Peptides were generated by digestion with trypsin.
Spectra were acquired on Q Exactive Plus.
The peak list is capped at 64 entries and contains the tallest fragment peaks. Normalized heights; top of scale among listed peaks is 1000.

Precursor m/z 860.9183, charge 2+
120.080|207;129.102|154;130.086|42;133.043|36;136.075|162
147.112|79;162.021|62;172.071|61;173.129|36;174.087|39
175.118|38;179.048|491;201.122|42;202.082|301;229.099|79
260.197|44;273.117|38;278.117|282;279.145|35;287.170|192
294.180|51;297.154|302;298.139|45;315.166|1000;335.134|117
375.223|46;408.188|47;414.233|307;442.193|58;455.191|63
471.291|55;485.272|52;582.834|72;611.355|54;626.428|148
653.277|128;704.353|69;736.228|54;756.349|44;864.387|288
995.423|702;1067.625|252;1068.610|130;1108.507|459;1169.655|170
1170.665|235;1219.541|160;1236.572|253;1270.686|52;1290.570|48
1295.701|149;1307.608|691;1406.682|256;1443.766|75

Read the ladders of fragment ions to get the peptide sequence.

Converting the precursor at m/z 860.9183 (2+) to neutral mass gives 1719.822 Da.

y ladder (C-terminus first), start = water + proton (19.018):
y1 147.112: +128.094 = K
y2 260.197: +113.085 = L/I
y3 375.223: +115.026 = D
y ion 704.353: +329.130 = a stretch that the mass alone does not identify
y ion 864.387: +160.034 = C(+57.02)
y ion 995.423: +131.036 = M
y ion 1108.507: +113.084 = L/I
y ion 1236.572: +128.065 = Q
y ion 1307.608: +71.036 = A
y ion 1406.682: +99.074 = V
From the final y ion to the full peptide (MH+): 314.15 = a gap that may be Q + W (this step gives no order)

We read the b series from the N-terminus, starting from a proton (1.007):
b2 202.082: +201.075 = a gap that may be N + S (this step gives no order)
b3 315.166: +113.084 = L/I
b4 414.233: +99.067 = V
b5 485.272: +71.039 = A

Together the steps give (201.075 Da)LVAQLMC[Carbamidomethyl](329.130 Da)DLK, with each open stretch written as its mass. L is written for L/I.

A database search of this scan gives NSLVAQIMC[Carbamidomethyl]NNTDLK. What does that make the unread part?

The gap of 201.075 is NS, calculated 201.075.
The gap of 329.130 is NNT, calculated 329.134.
Calculated mass 1719.828 Da; observed 1719.822 Da.

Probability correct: 99%
Peak annotations:
y1-H2O	129.102
y1-NH3	130.086
Imm-C(cam)	133.043
y1	147.112
internal-SL-CO	173.129
a2	174.087
internal-SL	201.122
b2	202.082
y2	260.197
a3	287.170
b3-H2O	297.154
b3-NH3	298.139
b3	315.166
y3	375.223
b4	414.233
b5	485.272
y6	704.353
y7	864.387
y8	995.423
y9	1108.507
y10-NH3	1219.541
y10	1236.572
y11-NH3	1290.570
y11	1307.608
y12	1406.682